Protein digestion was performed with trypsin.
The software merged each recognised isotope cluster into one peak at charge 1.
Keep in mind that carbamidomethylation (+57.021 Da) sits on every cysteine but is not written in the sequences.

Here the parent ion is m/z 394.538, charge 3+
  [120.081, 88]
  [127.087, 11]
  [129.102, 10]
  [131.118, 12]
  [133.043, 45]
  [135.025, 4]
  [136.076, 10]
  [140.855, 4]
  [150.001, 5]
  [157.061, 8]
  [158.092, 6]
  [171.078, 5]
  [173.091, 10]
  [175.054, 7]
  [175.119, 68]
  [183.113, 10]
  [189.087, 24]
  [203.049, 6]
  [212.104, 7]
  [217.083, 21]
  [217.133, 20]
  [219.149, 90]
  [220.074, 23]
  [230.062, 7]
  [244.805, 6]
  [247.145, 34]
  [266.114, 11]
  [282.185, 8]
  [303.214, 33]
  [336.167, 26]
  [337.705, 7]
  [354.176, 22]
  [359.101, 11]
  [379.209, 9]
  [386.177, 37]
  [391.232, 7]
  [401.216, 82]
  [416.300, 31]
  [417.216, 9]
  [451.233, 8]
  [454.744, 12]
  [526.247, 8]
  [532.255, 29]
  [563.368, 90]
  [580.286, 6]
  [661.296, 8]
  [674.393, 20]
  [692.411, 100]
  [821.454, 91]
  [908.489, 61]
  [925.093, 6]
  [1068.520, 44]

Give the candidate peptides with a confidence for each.
ICSEEFLKR, very strong

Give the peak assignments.
immonium F 120.08, immonium C(cam) 133.04, y1-NH3 158.09, y1 175.12, SE-CO internal 189.09, SE internal 217.08, y4²⁺ 282.19, y2 303.21, y5-H2O²⁺ 337.71, y3 416.30, y7²⁺ 454.74, y8-NH3²⁺ 526.25, y4 563.37, y5-H2O 674.39, y5 692.41, y6 821.45, y7 908.49, y8 1068.52

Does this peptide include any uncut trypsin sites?
n = 1; after K8.

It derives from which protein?
Actin-related protein 2/3 complex subunit 4 (LOC118274478, A0A2H1V4T4, Spodoptera frugiperda), residues 159 to 167; the same sequence is also encoded elsewhere (other genes: 1).

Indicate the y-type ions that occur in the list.
y1, y2, y3, y4, y5, y6, y7 and y8.